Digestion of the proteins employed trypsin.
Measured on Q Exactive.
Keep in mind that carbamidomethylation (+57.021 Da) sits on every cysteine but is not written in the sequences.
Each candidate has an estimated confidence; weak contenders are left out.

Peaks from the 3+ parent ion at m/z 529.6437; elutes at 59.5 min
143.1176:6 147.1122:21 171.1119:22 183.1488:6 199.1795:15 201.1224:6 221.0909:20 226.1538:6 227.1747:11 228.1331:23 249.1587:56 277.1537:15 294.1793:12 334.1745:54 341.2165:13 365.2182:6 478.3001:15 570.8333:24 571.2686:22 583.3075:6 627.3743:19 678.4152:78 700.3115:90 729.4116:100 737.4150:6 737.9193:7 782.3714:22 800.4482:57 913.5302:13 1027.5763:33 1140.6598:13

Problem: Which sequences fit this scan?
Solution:
#1 LGYLLNLAPKDLEK [very strong]

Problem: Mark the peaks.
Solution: 147.11 -> y1 | 729.41 -> y6 | 800.45 -> y7 | 913.53 -> y8 | 1027.58 -> y9 | 1140.66 -> y10 | 570.83 -> y10++ | 627.37 -> y11++ | 737.42 -> y13++ | 171.11 -> b2 | 334.17 -> b3 | 143.12 -> a2 | 199.18 -> internal LL-CO | 221.09 -> internal GY | 226.15 -> internal PK | 227.17 -> internal LL | 228.13 -> internal LN | 249.16 -> internal YL-CO | 277.15 -> internal YL | 341.22 -> internal LLN | 583.31 -> internal PKDLE | 737.92 -> y13++ iso1

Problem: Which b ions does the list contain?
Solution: b2 and b3.